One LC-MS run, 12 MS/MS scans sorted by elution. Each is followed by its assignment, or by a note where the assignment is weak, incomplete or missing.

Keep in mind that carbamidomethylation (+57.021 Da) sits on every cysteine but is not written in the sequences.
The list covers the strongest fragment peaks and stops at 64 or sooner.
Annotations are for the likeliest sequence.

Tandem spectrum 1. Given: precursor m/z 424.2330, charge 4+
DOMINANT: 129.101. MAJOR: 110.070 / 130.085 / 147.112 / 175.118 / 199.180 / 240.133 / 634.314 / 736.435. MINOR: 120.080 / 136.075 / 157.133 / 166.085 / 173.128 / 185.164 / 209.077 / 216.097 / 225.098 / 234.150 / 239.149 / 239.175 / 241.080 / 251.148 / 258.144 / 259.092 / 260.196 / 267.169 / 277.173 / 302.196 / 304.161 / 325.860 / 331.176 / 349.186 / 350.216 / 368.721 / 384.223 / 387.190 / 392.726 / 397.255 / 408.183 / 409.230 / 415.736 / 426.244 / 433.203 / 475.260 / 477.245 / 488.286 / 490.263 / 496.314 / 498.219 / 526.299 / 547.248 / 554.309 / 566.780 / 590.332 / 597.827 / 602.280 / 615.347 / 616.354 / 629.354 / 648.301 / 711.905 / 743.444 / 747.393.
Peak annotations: 147.112 -> y1, 260.196 -> y2, 397.255 -> y3, 526.299 -> y4, 736.435 -> y6, 368.721 -> y6^2, 554.309 -> y9^2, 597.827 -> y10^2, 258.144 -> b2, 387.190 -> b3, 129.101 -> y1-18, 130.085 -> y1-17, 488.286 -> y8-17^2, 240.133 -> b2-18, 477.245 -> internal PIEH, 590.332 -> internal PIEHI, 110.070 -> immonium H
ID: KEEISDQKPIEHIK
Probability correct: 0.99

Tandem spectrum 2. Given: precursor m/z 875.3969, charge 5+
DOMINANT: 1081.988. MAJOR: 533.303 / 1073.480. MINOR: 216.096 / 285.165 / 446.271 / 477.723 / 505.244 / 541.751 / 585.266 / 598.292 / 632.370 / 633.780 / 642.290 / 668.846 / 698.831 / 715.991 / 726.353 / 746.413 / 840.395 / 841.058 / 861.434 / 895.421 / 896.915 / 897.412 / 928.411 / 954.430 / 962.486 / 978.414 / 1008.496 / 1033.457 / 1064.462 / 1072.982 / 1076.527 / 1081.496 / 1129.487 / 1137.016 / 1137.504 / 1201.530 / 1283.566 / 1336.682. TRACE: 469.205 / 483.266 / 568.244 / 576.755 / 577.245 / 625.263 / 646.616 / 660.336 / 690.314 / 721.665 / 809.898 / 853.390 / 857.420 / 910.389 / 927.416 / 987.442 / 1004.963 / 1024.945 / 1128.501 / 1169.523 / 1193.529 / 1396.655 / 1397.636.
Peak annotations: 446.271 -> y4, 533.303 -> y5, 632.370 -> y6, 746.413 -> y7, 861.434 -> y8, 962.486 -> y9, 1076.527 -> y10, 853.390 -> y15^2, 896.915 -> y16^2, 1033.457 -> y19^2, 1081.988 -> y20^2, 721.665 -> y20^3, 285.165 -> b2, 483.266 -> b4, 598.292 -> b5, 726.353 -> b6, 840.395 -> b7, 954.430 -> b8, 477.723 -> b8^2, 541.751 -> b9^2, 1169.523 -> b10, 585.266 -> b10^2, 1283.566 -> b11, 642.290 -> b11^2, 1396.655 -> b12, 698.831 -> b12^2, 927.416 -> b17^2, 1024.945 -> y19-17^2, 1072.982 -> y20-18^2, 1073.480 -> y20-17^2, 1137.016 -> y21-18^2, 1137.504 -> y21-17^2, 1201.530 -> y22-17^2, 469.205 -> b8-17^2, 576.755 -> b10-17^2, 633.780 -> b11-17^2, 690.314 -> b12-17^2, 216.096 -> internal QS, 897.412 -> y16^2 13C
ID: RQPTDQNNQSNLN(deam)GGNNTQQPGTN(deam)SHYNNTNTDNVSGLTR
Probability correct: 0.30
Competing matches: RQPTDQNNQSNLNGGNNTQQPGTN(deam)SHYNNTNTDNVSGLTR at M+1 [0.15]; RQPTDQNNQSNLNGGNN(deam)TQQPGTN(deam)SHYNNTNTDNVSGLTR [0.10]; RQPTDQNNQSNLNGGN(deam)NTQQPGTN(deam)SHYNNTNTDNVSGLTR [0.10]; other [0.35]

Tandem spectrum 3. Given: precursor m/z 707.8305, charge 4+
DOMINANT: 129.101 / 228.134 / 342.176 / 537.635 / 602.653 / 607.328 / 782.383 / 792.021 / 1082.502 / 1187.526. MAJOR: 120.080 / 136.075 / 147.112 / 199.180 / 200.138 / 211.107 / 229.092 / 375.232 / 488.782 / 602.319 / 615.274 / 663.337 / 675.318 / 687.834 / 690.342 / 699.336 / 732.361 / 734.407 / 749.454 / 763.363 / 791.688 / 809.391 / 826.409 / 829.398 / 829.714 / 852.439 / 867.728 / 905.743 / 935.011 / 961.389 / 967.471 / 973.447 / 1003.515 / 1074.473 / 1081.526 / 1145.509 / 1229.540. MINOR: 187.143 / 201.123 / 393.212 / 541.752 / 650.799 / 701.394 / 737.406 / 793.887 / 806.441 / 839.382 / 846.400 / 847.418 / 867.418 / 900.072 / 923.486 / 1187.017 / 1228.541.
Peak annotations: 147.112 -> y1, 737.406 -> y6, 852.439 -> y7, 967.471 -> y8, 1082.502 -> y9, 541.752 -> y9^2, 1229.540 -> y10, 615.274 -> y10^2, 1187.526 -> y21^2, 792.021 -> y21^3, 829.714 -> y22^3, 867.728 -> y23^3, 905.743 -> y24^3, 228.134 -> b2, 342.176 -> b3, 650.799 -> b12^2, 129.101 -> y1-18, 211.107 -> b2-17, 839.382 -> b8-18, 200.138 -> a2, 120.080 -> immonium F
ID: INNISAEDRADTDLAM(ox)N(deam)DDDFLSKK
Probability correct: 0.90

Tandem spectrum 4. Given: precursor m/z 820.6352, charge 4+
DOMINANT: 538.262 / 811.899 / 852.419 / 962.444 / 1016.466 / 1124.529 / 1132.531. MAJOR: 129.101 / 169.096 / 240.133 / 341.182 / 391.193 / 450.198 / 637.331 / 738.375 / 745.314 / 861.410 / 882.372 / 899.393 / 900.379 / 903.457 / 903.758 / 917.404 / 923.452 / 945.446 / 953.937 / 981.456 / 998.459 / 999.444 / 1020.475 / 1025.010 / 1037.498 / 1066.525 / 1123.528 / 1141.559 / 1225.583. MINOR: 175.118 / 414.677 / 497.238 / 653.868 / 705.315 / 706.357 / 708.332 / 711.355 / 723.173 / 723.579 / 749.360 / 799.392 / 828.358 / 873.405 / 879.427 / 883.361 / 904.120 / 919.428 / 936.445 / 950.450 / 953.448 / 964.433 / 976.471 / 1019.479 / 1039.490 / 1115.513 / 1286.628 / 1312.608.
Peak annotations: 175.118 -> y1, 391.193 -> y3, 538.262 -> y4, 637.331 -> y5, 738.375 -> y6, 852.419 -> y7, 923.452 -> y8, 1037.498 -> y9, 1124.529 -> y10, 1225.583 -> y11, 1312.608 -> y12, 962.444 -> y18^2, 1132.531 -> y22^2, 745.314 -> b7, 917.404 -> b9, 1016.466 -> b10, 1019.479 -> y9-18, 1020.475 -> y9-17, 705.315 -> y13-17^2, 953.448 -> y18-18^2, 953.937 -> y18-17^2, 1039.490 -> y20-18^2, 1123.528 -> y22-18^2, 828.358 -> b8-18, 899.393 -> b9-18, 900.379 -> b9-17, 998.459 -> b10-18, 999.444 -> b10-17, 169.096 -> internal PA, 240.133 -> internal PAA, 341.182 -> internal PAAT
ID: TSNNN(deam)NVTAVPAATPANTNNSTSNANTVFSER
Probability correct: 0.25
Competing matches: TSNN(deam)NNVTAVPAATPANTNNSTSNANTVFSER [0.25]; TSN(deam)NNNVTAVPAATPANTNNSTSNANTVFSER [0.25]; TSNNNN(deam)VTAVPAATPANTNNSTSNANTVFSER [0.15]
Localization is not certain.

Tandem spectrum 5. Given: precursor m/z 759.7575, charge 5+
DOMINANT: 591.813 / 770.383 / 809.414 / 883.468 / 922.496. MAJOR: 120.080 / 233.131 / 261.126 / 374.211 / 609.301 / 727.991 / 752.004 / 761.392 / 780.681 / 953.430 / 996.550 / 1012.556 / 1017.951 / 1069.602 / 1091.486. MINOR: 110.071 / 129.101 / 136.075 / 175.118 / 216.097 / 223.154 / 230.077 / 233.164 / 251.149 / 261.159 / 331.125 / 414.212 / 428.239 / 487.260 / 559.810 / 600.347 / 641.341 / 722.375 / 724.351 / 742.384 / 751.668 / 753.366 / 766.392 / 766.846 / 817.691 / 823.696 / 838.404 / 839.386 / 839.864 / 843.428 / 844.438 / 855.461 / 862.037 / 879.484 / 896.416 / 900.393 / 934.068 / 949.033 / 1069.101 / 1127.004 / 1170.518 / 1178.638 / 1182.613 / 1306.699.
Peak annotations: 724.351 -> y7, 839.864 -> y15^2, 896.416 -> y16^2, 953.430 -> y17^2, 1017.951 -> y18^2, 1091.486 -> y19^2, 727.991 -> y19^3, 1127.004 -> y20^2, 751.668 -> y20^3, 1170.518 -> y21^2, 780.681 -> y21^3, 823.696 -> y22^3, 862.037 -> y23^3, 414.212 -> b3, 641.341 -> b5, 770.383 -> b6, 883.468 -> b7, 996.550 -> b8, 129.101 -> y1-18, 742.384 -> a6, 331.125 -> internal TND, 110.071 -> immonium H, 120.080 -> immonium F, 136.075 -> immonium Y, 752.004 -> y20^3 13C
ID: YIHLNELLTNDESAFENLM(ox)GNRNNHN(deam)SNTSTSK
Probability correct: 0.30
Competing matches: YIHLNELLTNDESAFENLM(ox)GNRN(deam)NHNSNTSTSK [0.20]; YIHLNELLTNDESAFENLM(ox)GN(deam)RNNHNSNTSTSK [0.20]; YIHLNELLTNDESAFENLM(ox)GNRNN(deam)HNSNTSTSK [0.20]
Localization is not certain.

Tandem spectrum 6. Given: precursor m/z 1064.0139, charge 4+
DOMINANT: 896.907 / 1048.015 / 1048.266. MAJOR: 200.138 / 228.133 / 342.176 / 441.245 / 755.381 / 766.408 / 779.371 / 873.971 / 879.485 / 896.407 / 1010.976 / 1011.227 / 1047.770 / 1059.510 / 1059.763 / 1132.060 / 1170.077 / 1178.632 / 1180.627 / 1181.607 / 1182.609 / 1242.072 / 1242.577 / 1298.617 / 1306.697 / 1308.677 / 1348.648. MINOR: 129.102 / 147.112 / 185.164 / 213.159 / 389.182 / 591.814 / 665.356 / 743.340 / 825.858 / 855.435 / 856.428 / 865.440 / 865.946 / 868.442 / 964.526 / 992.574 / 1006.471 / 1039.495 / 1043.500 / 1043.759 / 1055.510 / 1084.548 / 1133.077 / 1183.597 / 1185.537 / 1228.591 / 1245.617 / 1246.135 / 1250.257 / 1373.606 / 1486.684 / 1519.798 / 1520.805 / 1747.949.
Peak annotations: 147.112 -> y1, 1180.627 -> y10, 779.371 -> y13^2, 1132.060 -> y19^2, 1245.617 -> y21^2, 868.442 -> y22^3, 1250.257 -> y32^3, 213.159 -> b2, 1373.606 -> b12, 1185.537 -> b20^2, 1242.072 -> b21^2, 1298.617 -> b22^2, 129.102 -> y1-18, 200.138 -> y2-18, 185.164 -> a2, 1059.510 -> parent-17^4, 1059.763 -> parent-17^4 13C, 1242.577 -> b21^2 13C
ID: VLYQSNATHDEDEFIVQHDQILVM(ox)ETSEEQTKFLAK at M+1
Probability correct: 0.85
Competing matches: other [0.15]

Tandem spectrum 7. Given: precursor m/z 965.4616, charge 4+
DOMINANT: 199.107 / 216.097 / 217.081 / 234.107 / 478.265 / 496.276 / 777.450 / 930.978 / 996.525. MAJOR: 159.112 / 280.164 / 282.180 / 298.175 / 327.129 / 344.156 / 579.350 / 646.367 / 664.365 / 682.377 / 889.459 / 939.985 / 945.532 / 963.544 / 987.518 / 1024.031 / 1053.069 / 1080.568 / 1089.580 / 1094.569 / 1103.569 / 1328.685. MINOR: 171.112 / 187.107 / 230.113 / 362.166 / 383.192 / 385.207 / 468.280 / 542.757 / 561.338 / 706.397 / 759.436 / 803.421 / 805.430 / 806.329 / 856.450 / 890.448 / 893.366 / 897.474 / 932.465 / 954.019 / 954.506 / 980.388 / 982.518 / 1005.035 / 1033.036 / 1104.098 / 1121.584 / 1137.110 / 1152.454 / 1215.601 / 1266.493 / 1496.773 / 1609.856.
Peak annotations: 234.107 -> y2, 362.166 -> y3, 806.329 -> y7, 893.366 -> y8, 980.388 -> y9, 1152.454 -> y11, 1266.493 -> y12, 187.107 -> b2, 385.207 -> b4, 682.377 -> b7, 963.544 -> b10, 982.518 -> b20^2, 1033.036 -> b21^2, 1089.580 -> b22^2, 216.097 -> y2-18, 217.081 -> y2-17, 344.156 -> y3-18, 664.365 -> b7-18, 945.532 -> b10-18, 1024.031 -> b21-18^2, 1080.568 -> b22-18^2, 1137.110 -> b23-18^2, 159.112 -> a2, 280.164 -> internal VPT-18, 282.180 -> internal PIA, 298.175 -> internal VPT, 383.192 -> internal PTPS, 496.276 -> internal PTPSL, 579.350 -> internal PSLPIA
ID: SVPTPSLPIAPPVAPHDSEATLLTNSNN(deam)GSSN(deam)NNTQNT
Probability correct: 0.20
Competing matches: SVPTPSLPIAPPVAPHDSEATLLTNSNN(deam)GSSNN(deam)NTQNT [0.20]; SVPTPSLPIAPPVAPHDSEATLLTNSNN(deam)GSSNNN(deam)TQNT [0.15]; SVPTPSLPIAPPVAPHDSEATLLTNSN(deam)NGSSN(deam)NNTQNT [0.05]; other [0.40]
Localization is not certain.

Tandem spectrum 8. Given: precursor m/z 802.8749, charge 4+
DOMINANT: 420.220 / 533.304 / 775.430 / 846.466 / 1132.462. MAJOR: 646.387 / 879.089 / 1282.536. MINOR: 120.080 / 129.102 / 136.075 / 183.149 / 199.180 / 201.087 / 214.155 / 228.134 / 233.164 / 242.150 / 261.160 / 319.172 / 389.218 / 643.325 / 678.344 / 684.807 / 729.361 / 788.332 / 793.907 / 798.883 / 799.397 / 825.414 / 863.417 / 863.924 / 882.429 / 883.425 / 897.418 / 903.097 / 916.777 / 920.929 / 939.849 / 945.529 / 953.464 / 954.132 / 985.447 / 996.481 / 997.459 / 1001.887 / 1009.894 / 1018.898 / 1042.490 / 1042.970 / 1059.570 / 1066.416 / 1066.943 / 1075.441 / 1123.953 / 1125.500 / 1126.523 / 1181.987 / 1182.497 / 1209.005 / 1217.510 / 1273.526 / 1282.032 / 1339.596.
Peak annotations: 319.172 -> y3, 420.220 -> y4, 533.304 -> y5, 646.387 -> y6, 775.430 -> y7, 846.466 -> y8, 945.529 -> y9, 1059.570 -> y10, 798.883 -> y15^2, 863.417 -> y16^2, 920.929 -> y17^2, 985.447 -> y18^2, 678.344 -> b6, 825.414 -> b7, 882.429 -> b8, 996.481 -> b9, 1125.500 -> b10, 684.807 -> b12^2, 939.849 -> b16^2, 1018.898 -> b18^2, 1075.441 -> b19^2, 1132.462 -> b20^2, 1181.987 -> b21^2, 1217.510 -> b22^2, 1282.032 -> b23^2, 1009.894 -> b18-18^2, 1066.943 -> b19-17^2, 1123.953 -> b20-17^2, 1209.005 -> b22-17^2, 1273.526 -> b23-17^2, 201.087 -> internal AE, 228.134 -> internal LN, 120.080 -> immonium F, 863.924 -> y16^2 13C, 1182.497 -> b21^2 13C, 1282.536 -> b23^2 13C
ID: KLSSFDFGNENEDEDEGTLNVAEIITSGR with a sodium ion in place of a proton (+21.982 Da) (unlocalised)
Probability correct: 0.90

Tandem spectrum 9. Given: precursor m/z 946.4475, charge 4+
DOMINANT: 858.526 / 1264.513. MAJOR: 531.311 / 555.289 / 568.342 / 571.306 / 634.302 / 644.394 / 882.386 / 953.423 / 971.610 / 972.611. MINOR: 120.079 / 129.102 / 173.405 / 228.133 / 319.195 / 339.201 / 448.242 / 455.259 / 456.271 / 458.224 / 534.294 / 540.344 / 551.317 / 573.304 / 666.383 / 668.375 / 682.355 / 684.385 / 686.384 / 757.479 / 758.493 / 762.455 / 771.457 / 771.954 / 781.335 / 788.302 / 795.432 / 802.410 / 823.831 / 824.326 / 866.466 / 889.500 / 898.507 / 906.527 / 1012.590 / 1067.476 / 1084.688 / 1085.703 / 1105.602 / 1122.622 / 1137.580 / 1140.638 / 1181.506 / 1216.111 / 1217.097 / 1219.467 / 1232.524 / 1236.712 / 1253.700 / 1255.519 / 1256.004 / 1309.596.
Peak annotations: 319.195 -> y3, 448.242 -> y4, 634.302 -> y6, 781.335 -> y7, 882.386 -> y8, 953.423 -> y9, 1181.506 -> y11, 1264.513 -> y24^2, 228.133 -> b2, 455.259 -> b4, 568.342 -> b5, 906.527 -> b8, 1140.638 -> b10, 129.102 -> y1-18, 1255.519 -> y24-18^2, 1256.004 -> y24-17^2, 551.317 -> b5-17, 889.500 -> b8-17, 1122.622 -> b10-18, 540.344 -> a5, 339.201 -> internal PLQ, 573.304 -> internal PLQFS, 686.384 -> internal PLQFSL, 120.079 -> immonium F
ID: LNLNLPLQFSLPN(deam)GDNSTTTNTDQNNATM(ox)GEETAK at M+2
Probability correct: 0.60
Competing matches: LNLNLPLQFSLPNGDNSTTTN(deam)TDQNNATM(ox)GEETAK at M+2 [0.10]; LNLNLPLQFSLPNGDN(deam)STTTNTDQNNATM(ox)GEETAK at M+2 [0.10]; other [0.20]

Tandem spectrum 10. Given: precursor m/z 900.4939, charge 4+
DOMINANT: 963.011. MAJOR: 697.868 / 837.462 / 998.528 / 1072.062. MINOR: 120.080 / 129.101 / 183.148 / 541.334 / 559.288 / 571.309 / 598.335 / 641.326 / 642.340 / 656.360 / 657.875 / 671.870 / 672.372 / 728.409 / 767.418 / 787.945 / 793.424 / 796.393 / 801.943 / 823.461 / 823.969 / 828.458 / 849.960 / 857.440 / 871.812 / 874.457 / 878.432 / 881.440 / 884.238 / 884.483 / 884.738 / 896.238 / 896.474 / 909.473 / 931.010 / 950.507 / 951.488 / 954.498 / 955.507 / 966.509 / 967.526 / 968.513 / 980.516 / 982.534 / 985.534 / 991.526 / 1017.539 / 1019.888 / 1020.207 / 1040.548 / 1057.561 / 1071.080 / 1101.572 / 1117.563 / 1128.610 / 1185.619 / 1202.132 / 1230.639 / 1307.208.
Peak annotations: 796.393 -> y7, 909.473 -> y8, 980.516 -> y9, 1117.563 -> y10, 559.288 -> y10^2, 1230.639 -> y11, 793.424 -> y15^2, 849.960 -> y16^2, 963.011 -> y18^2, 642.340 -> y18^3, 998.528 -> y19^2, 1072.062 -> y20^2, 1128.610 -> y21^2, 1202.132 -> y22^2, 1307.208 -> y24^2, 871.812 -> y24^3, 1019.888 -> y28^3, 1057.561 -> y29^3, 541.334 -> b5, 656.360 -> b6, 857.440 -> b8, 985.534 -> b9, 598.335 -> b11^2, 671.870 -> b12^2, 728.409 -> b13^2, 801.943 -> b14^2, 837.462 -> b15^2, 950.507 -> b17^2, 1071.080 -> b20^2, 129.101 -> y1-18, 931.010 -> y18-64^2, 954.498 -> y18-17^2, 967.526 -> b9-18, 968.513 -> b9-17, 828.458 -> b15-18^2, 884.238 -> parent-64^4, 120.080 -> immonium F, 672.372 -> b12^2 13C, 884.483 -> parent-64^4 13C, 884.738 -> parent-64^4 13C2
ID: IGEKIDSNKPIFLFAPELGAINLHALSM(ox)SLQSK at M+1
Probability correct: 0.99

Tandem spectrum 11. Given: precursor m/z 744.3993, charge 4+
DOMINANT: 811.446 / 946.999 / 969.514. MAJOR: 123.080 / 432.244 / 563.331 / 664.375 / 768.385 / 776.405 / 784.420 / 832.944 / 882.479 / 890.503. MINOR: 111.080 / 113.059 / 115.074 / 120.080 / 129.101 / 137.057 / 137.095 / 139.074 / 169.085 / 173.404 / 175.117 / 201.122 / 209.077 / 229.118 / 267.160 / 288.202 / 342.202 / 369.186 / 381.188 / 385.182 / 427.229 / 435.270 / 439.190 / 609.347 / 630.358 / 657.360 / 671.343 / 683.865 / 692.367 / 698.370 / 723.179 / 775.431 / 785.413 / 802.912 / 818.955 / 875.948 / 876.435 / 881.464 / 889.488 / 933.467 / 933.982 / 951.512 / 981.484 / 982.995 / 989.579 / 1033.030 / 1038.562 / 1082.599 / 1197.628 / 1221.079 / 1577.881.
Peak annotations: 175.117 -> y1, 288.202 -> y2, 435.270 -> y3, 563.331 -> y4, 664.375 -> y5, 811.446 -> y6, 882.479 -> y7, 969.514 -> y8, 1082.599 -> y9, 1197.628 -> y10, 671.343 -> b6, 784.420 -> b7, 776.405 -> b14^2, 832.944 -> b15^2, 889.488 -> b16^2, 946.999 -> b17^2, 698.370 -> b19^3, 951.512 -> y8-18, 201.122 -> internal IS, 229.118 -> internal ID, 342.202 -> internal IID, 120.080 -> immonium F
ID: DNKAELIKPIQN(deam)GEIIDISAFTQFLR
Probability correct: 0.90
Competing matches: DNKAELIKPIQ(deam)NGEIIDISAFTQFLR [0.05]
Localization is not certain.

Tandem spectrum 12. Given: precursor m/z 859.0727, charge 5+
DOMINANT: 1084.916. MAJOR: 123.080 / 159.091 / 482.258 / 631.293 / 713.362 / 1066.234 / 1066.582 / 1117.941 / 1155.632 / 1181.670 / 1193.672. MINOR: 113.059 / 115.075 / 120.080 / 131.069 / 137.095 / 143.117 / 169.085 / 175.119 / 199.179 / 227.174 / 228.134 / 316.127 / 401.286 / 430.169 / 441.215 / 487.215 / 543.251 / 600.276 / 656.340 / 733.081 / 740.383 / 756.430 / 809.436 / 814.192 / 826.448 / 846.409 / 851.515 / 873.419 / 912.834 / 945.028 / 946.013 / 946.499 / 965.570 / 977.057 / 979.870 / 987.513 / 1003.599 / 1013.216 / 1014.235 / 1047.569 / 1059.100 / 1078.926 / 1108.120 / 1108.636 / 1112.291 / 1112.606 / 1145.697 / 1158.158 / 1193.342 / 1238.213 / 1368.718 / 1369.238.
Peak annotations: 631.293 -> y5, 873.419 -> y7, 740.383 -> y12^2, 946.013 -> y16^2, 1059.100 -> y18^2, 912.834 -> y24^3, 1013.216 -> y27^3, 1084.916 -> y30^3, 1117.941 -> y31^3, 1155.632 -> y32^3, 1193.342 -> y33^3, 600.276 -> b5, 713.362 -> b6, 826.448 -> b7, 143.117 -> a2, 430.169 -> internal WEN, 120.080 -> immonium F, 159.091 -> immonium W, 1193.672 -> y33^3 13C
ID: AVWENIIIVGGTTSISGFKEALLGQLLKDHLIIEPEEEK at M+1
Probability correct: 0.85
Competing matches: AVWENIIIVGGTTSISGFKEALLGQ(deam)LLKDHLIIEPEEEK [0.05]
A deamidated peptide is hard to tell from a heavier isotope of the unmodified one.

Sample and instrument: This sample is of Saccharomyces cerevisiae origin. Experimental condition: material: purified SWI/SNF complex bound to nucleosomes; treatment: BS3 crosslinking; dose: 115 uM BS3; time: 2 h crosslinking. The sample was digested using trypsin. These are HCD spectra acquired on LTQ Orbitrap Elite.